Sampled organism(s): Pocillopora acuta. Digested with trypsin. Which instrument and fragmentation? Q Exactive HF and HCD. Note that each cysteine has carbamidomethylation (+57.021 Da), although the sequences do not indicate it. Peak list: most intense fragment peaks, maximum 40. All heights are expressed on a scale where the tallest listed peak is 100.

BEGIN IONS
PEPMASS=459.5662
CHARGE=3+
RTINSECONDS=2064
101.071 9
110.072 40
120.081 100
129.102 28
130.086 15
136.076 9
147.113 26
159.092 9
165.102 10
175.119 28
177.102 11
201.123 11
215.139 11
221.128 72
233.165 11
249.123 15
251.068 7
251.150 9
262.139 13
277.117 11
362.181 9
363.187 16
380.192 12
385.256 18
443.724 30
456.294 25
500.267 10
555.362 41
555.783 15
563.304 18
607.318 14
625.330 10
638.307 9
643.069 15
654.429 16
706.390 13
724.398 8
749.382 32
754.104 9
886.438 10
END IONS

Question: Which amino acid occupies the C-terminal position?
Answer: Lysine, i.e. K.

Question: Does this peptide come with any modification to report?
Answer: No.

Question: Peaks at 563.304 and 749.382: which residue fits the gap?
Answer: The gap is 186.078, which matches tryptophan (W), residue mass 186.079.

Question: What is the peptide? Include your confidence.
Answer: TFELHWSITDK, 99%

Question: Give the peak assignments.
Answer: 110.072 [immonium H]; 120.081 [immonium F]; 129.102 [y1-H2O]; 130.086 [y1-NH3]; 147.113 [y1]; 159.092 [immonium W]; 201.123 [int. SI]; 215.139 [int. IT]; 221.128 [a2]; 249.123 [b2]; 251.150 [int. LH]; 262.139 [y2]; 277.117 [int. FE]; 362.181 [int. ELH-H2O]; 363.187 [y3]; 380.192 [int. ELH]; 443.724 [y7^2]; 500.267 [y8^2]; 555.783 [y9-H2O^2]; 563.304 [y5]; 749.382 [y6]; 886.438 [y7]

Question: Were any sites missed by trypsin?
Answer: None.

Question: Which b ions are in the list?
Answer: b2.